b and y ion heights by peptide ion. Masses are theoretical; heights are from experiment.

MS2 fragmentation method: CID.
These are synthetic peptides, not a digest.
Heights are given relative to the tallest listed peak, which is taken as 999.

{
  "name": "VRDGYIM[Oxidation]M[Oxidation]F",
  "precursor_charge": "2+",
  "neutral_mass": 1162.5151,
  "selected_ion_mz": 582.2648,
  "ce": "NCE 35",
  "mz_array": [166.086, 256.177, 296.148, 313.122, 371.204, 426.208, 428.225, 460.157, 499.725, 532.731, 573.241, 591.289, 704.373, 736.304, 793.326, 851.408, 908.353, 998.443, 1064.454],
  "intensity_array": [14, 115, 34, 560, 58, 159, 44, 816, 999, 40, 855, 276, 863, 39, 26, 976, 204, 139, 18],
  "assignment": ["y1", "b2", "b5^2", "y2", "b3", "b7^2", "b4", "y3", "b8^2", "y8^2", "y4", "b5", "b6", "y5", "y6", "b7", "y7", "b8", "y8"]
}

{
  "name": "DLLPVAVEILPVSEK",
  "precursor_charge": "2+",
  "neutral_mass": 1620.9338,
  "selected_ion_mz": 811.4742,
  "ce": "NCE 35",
  "mz_array": [229.118, 276.155, 342.202, 363.187, 393.242, 439.255, 462.256, 507.298, 538.324, 559.309, 592.350, 609.361, 640.877, 672.393, 697.419, 708.429, 785.477, 837.472, 914.519, 950.556, 1013.588, 1063.640, 1084.625, 1160.693, 1183.693, 1259.761, 1280.746, 1346.793, 1393.830, 1475.836],
  "intensity_array": [4, 8, 55, 44, 1, 24, 8, 4, 33, 500, 10, 109, 999, 222, 243, 136, 95, 69, 198, 170, 131, 326, 81, 6, 16, 32, 273, 7, 8, 14],
  "assignment": ["b2", "y2", "b3", "y3", "y7^2", "b4", "y4", "y9^2", "b5", "y5", "y11^2", "b6", "y12^2", "y6", "y13^2", "b7", "y7", "b8", "y8", "b9", "y9", "b10", "y10", "b11", "y11", "b12", "y12", "b13", "y13", "b14"]
}

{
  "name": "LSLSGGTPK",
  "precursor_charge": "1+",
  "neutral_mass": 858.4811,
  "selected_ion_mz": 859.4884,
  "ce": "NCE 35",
  "mz_array": [244.166, 314.207, 345.213, 401.239, 402.235, 458.261, 459.256, 515.282, 546.288, 616.330, 659.372, 713.383, 746.404],
  "intensity_array": [159, 48, 304, 105, 123, 95, 653, 172, 999, 786, 912, 426, 199],
  "assignment": ["y2", "b3", "y3", "b4", "y4", "b5", "y5", "b6", "y6", "b7", "y7", "b8", "y8"]
}

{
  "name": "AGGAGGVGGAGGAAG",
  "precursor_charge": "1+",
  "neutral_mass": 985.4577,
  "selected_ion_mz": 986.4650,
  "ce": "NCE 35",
  "mz_array": [314.146, 332.156, 371.167, 403.194, 460.215, 470.236, 517.237, 527.257, 584.279, 616.305, 655.316, 673.326, 712.337, 730.348, 769.359, 801.385, 840.396, 858.406, 911.433, 915.428],
  "intensity_array": [9, 7, 49, 6, 29, 38, 328, 33, 56, 73, 210, 107, 110, 260, 122, 55, 698, 216, 999, 27],
  "assignment": ["b5", "y5", "b6", "y6", "y7", "b7", "y8", "b8", "b9", "y9", "b10", "y10", "b11", "y11", "b12", "y12", "b13", "y13", "b14", "y14"]
}

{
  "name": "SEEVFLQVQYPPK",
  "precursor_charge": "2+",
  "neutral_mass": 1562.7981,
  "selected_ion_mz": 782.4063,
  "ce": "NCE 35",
  "mz_array": [244.166, 341.218, 346.124, 366.208, 430.237, 445.193, 504.282, 560.313, 592.261, 609.848, 632.340, 674.369, 705.345, 731.409, 833.404, 859.467, 932.472, 972.551, 1060.531, 1119.620, 1218.688, 1223.594, 1320.647, 1347.731, 1417.700],
  "intensity_array": [38, 682, 90, 6, 4, 112, 360, 13, 97, 50, 203, 68, 229, 322, 169, 365, 197, 260, 258, 380, 75, 999, 26, 29, 10],
  "assignment": ["y2", "y3", "b3", "y6^2", "y7^2", "b4", "y4", "y9^2", "b5", "y10^2", "y5", "y11^2", "b6", "y6", "b7", "y7", "b8", "y8", "b9", "y9", "y10", "b10", "b11", "y11", "b12"]
}

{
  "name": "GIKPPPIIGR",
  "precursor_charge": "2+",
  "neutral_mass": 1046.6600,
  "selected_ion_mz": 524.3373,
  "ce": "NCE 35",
  "mz_array": [171.113, 175.119, 232.140, 247.160, 278.184, 299.208, 326.711, 345.224, 352.229, 375.237, 396.261, 437.281, 439.285, 458.309, 493.313, 495.827, 555.361, 590.366, 652.414, 703.450, 749.467, 816.534, 873.556, 877.562],
  "intensity_array": [3, 4, 3, 1, 7, 23, 33, 5, 1, 230, 30, 1, 269, 4, 3, 4, 24, 1, 62, 2, 999, 2, 3, 9],
  "assignment": ["b2", "y1", "y2", "b5^2", "y5^2", "b3", "y6^2", "y3", "b7^2", "y7^2", "b4", "b9^2", "y8^2", "y4", "b5", "y9^2", "y5", "b6", "y6", "b7", "y7", "b8", "b9", "y8"]
}

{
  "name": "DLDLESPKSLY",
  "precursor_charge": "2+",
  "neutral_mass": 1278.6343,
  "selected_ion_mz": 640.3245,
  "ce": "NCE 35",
  "mz_array": [182.081, 229.118, 295.165, 304.176, 344.145, 382.197, 412.213, 457.229, 468.755, 493.245, 510.292, 526.269, 549.787, 582.811, 586.272, 607.345, 673.304, 694.377, 770.357, 823.420, 898.452, 936.504, 985.484, 1051.531, 1098.568],
  "intensity_array": [46, 59, 25, 28, 257, 16, 18, 159, 3, 24, 82, 44, 150, 3, 377, 357, 231, 616, 115, 415, 44, 122, 129, 167, 999],
  "assignment": ["y1", "b2", "y2", "y5^2", "b3", "y3", "y7^2", "b4", "y8^2", "b9^2", "y4", "y9^2", "b10^2", "y10^2", "b5", "y5", "b6", "y6", "b7", "y7", "b8", "y8", "b9", "y9", "b10"]
}

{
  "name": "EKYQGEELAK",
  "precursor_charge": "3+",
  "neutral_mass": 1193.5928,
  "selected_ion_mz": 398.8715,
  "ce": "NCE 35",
  "mz_array": [147.113, 166.121, 211.108, 218.150, 230.642, 258.145, 275.137, 295.163, 303.648, 323.674, 331.234, 368.169, 421.208, 460.277, 469.235, 524.751, 533.282, 549.267, 589.319, 606.288, 646.341, 735.331, 774.399],
  "intensity_array": [137, 19, 9, 186, 58, 62, 25, 358, 19, 257, 330, 23, 55, 999, 69, 53, 130, 19, 203, 6, 515, 3, 1],
  "assignment": ["y1", "y3^2", "b3^2", "y2", "y4^2", "b2", "b4^2", "y5^2", "b5^2", "y6^2", "y3", "b6^2", "b3", "y4", "y8^2", "b9^2", "y9^2", "b4", "y5", "b5", "y6", "b6", "y7"]
}

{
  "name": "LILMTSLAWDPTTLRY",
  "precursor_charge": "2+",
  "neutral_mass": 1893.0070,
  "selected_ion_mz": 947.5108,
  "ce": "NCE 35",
  "mz_array": [338.182, 340.259, 451.266, 471.300, 526.264, 552.314, 572.348, 618.325, 653.362, 659.380, 661.841, 712.364, 750.414, 772.464, 777.885, 834.427, 843.501, 856.974, 865.441, 1029.580, 1051.521, 1122.558, 1144.607, 1235.642, 1241.660, 1322.674, 1342.708, 1423.722, 1443.755, 1554.762, 1556.839, 1667.846],
  "intensity_array": [97, 30, 58, 36, 22, 72, 51, 16, 88, 113, 17, 62, 659, 177, 61, 246, 334, 139, 999, 290, 820, 745, 260, 110, 14, 131, 54, 61, 26, 25, 122, 7],
  "assignment": ["y2", "b3", "y3", "b4", "y8^2", "y4", "b5", "y10^2", "y5", "b6", "y11^2", "y12^2", "y6", "b7", "y13^2", "y14^2", "b8", "b15^2", "y7", "b9", "y8", "y9", "b10", "y10", "b11", "y11", "b12", "y12", "b13", "y13", "b14", "y14"]
}

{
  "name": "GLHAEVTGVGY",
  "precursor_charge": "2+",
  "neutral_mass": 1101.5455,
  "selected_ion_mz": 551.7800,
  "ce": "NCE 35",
  "mz_array": [171.113, 182.081, 239.103, 254.629, 304.164, 308.172, 338.171, 379.209, 383.198, 395.193, 432.732, 461.243, 496.240, 508.251, 523.269, 595.309, 607.320, 708.367, 724.351, 765.389, 795.388, 864.457, 921.479, 932.447],
  "intensity_array": [1, 171, 550, 1, 1, 9, 39, 8, 14, 60, 129, 310, 150, 44, 32, 25, 151, 94, 12, 69, 6, 999, 309, 2],
  "assignment": ["b2", "y1", "y2", "b5^2", "b6^2", "b3", "y3", "b4", "b8^2", "y4", "b9^2", "b10^2", "y5", "b5", "y10^2", "y6", "b6", "b7", "y7", "b8", "y8", "b9", "b10", "y9"]
}

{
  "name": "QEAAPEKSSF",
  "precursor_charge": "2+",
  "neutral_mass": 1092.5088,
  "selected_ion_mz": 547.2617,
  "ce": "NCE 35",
  "mz_array": [166.086, 253.118, 258.108, 299.148, 329.146, 340.150, 347.674, 377.690, 383.193, 400.183, 418.711, 421.206, 464.722, 468.245, 483.232, 497.235, 597.288, 626.278, 694.341, 754.373, 765.378, 836.415, 841.405, 928.437, 965.457],
  "intensity_array": [21, 21, 46, 1, 42, 14, 156, 1, 299, 89, 7, 2, 38, 30, 1, 3, 15, 6, 999, 11, 66, 111, 6, 14, 3],
  "assignment": ["y1", "y2", "b2", "y5^2", "b3", "y3", "y6^2", "b7^2", "y7^2", "b4", "y8^2", "b8^2", "b9^2", "y4", "y9^2", "b5", "y5", "b6", "y6", "b7", "y7", "y8", "b8", "b9", "y9"]
}

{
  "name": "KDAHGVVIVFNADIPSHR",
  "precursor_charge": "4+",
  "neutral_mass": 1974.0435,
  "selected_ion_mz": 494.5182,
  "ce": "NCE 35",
  "mz_array": [158.087, 166.092, 175.119, 200.109, 242.129, 244.129, 248.635, 255.127, 265.808, 274.161, 304.661, 305.177, 307.184, 312.178, 315.166, 354.195, 356.206, 362.690, 394.221, 398.209, 399.210, 410.737, 417.900, 423.563, 452.225, 455.230, 456.242, 456.586, 460.272, 496.263, 508.616, 509.247, 528.765, 533.806, 554.302, 555.298, 577.981, 578.299, 590.827, 600.985, 608.315, 609.347, 616.323, 626.346, 634.841, 683.859, 684.375, 707.383, 724.374, 733.909, 740.401, 762.420, 788.928, 795.411, 820.468, 832.444, 866.468, 909.454, 919.536, 1056.522, 1066.604, 1180.647, 1268.675],
  "intensity_array": [18, 7, 129, 9, 24, 25, 214, 37, 17, 28, 65, 147, 17, 34, 16, 109, 42, 69, 72, 53, 80, 142, 100, 60, 143, 145, 157, 157, 298, 2, 29, 71, 207, 115, 98, 80, 282, 282, 289, 35, 93, 100, 126, 120, 255, 999, 999, 46, 64, 27, 98, 13, 11, 53, 31, 3, 2, 9, 17, 3, 8, 2, 2],
  "assignment": ["b3^2", "y4^3", "y1", "y3^2", "y6^3", "b2", "y4^2", "b5^2", "y7^3", "b8^3", "b6^2", "y5^2", "b9^3", "y2", "b3", "b7^2", "b10^3", "y6^2", "b11^3", "y7^2", "y3", "b8^2", "b12^3", "y11^3", "b4", "y8^2", "b13^3", "y12^3", "b9^2", "y4", "y14^3", "b5", "y9^2", "b10^2", "y15^3", "b16^3", "y16^3", "y10^2", "b11^2", "b17^3", "b6", "y5", "y17^3", "b12^2", "y11^2", "b13^2", "y12^2", "b7", "y6", "y13^2", "b14^2", "y14^2", "b15^2", "y7", "b8", "b16^2", "y16^2", "y8", "b9", "y9", "b10", "b11", "y11"]
}

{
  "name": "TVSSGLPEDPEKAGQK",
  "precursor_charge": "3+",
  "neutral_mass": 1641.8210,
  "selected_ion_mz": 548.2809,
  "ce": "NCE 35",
  "mz_array": [201.123, 202.119, 266.166, 275.171, 288.155, 332.193, 375.187, 379.214, 403.230, 432.209, 436.727, 501.249, 531.325, 549.775, 606.317, 634.828, 660.367, 678.344, 684.836, 721.860, 757.420, 771.388, 771.394, 872.447, 886.415, 1001.490, 1098.543],
  "intensity_array": [64, 6, 2, 1, 15, 1, 5, 24, 3, 2, 17, 4, 18, 4, 11, 22, 3, 35, 9, 999, 12, 8, 8, 4, 3, 1, 1],
  "assignment": ["b2", "y4^2", "y5^2", "y2", "b3", "y3", "b4", "y7^2", "y4", "b5", "y8^2", "y9^2", "y5", "y10^2", "y11^2", "y12^2", "y6", "y13^2", "b14^2", "y14^2", "y7", "b8", "y15^2", "y8", "b9", "y9", "y10"]
}

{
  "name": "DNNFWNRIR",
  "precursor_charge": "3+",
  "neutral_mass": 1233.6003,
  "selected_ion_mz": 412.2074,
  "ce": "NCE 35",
  "mz_array": [175.119, 222.656, 230.077, 279.677, 288.203, 344.120, 372.717, 446.251, 474.210, 491.188, 503.272, 530.752, 558.347, 560.294, 677.268, 744.426],
  "intensity_array": [26, 40, 248, 251, 63, 32, 704, 812, 48, 79, 999, 17, 15, 89, 12, 1],
  "assignment": ["y1", "y3^2", "b2", "y4^2", "y2", "b3", "y5^2", "y6^2", "b7^2", "b4", "y7^2", "b8^2", "y4", "y8^2", "b5", "y5"]
}